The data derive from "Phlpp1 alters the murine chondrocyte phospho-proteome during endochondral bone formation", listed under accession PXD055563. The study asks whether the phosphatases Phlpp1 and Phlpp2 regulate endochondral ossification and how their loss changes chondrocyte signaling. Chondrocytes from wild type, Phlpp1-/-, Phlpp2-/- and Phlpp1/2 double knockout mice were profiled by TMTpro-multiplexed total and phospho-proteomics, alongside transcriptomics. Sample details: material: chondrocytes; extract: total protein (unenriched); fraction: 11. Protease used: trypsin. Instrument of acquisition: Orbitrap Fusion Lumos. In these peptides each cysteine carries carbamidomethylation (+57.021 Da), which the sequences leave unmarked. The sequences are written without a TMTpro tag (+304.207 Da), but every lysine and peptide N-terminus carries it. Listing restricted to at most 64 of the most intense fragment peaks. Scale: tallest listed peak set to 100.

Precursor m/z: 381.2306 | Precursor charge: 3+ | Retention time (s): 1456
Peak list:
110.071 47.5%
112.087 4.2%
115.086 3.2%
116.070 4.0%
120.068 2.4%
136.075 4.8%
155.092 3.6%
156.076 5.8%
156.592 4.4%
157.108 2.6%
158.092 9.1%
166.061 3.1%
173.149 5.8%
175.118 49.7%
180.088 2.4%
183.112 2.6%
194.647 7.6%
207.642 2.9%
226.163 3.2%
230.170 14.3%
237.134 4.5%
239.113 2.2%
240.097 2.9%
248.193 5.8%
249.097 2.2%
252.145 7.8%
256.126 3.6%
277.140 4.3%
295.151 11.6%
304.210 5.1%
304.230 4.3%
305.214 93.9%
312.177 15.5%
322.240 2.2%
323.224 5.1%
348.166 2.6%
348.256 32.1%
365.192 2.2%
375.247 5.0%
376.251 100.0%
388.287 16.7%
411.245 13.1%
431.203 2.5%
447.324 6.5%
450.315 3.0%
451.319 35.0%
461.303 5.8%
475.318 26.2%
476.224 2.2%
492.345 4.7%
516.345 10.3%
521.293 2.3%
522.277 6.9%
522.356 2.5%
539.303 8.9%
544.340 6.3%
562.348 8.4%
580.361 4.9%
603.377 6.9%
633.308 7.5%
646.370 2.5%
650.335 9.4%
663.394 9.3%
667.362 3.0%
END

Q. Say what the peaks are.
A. {"175.118": "y1 +R", "312.177": "y2 +H", "156.592": "y2 2+", "411.245": "y3 +V", "539.303": "y4 +Q", "667.362": "y5 +Q", "376.251": "b1 +A", "475.318": "b2 +V", "603.377": "b3 +Q", "157.108": "y1-H2O", "158.092": "y1-NH3", "295.151": "y2-NH3", "521.293": "y4-H2O", "522.277": "y4-NH3", "650.335": "y5-NH3", "348.256": "a1", "447.324": "a2", "237.134": "int. VH", "365.192": "int. QVH", "110.071": "immonium H", "112.087": "immonium R-NH3", "305.214": "intact tag"}

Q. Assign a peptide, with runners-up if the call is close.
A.
#1 AVQQVHR 99%

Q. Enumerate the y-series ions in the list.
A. y1, y2, y3, y4 and y5.

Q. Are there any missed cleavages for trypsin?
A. No, none.

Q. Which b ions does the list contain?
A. b1, b2 and b3.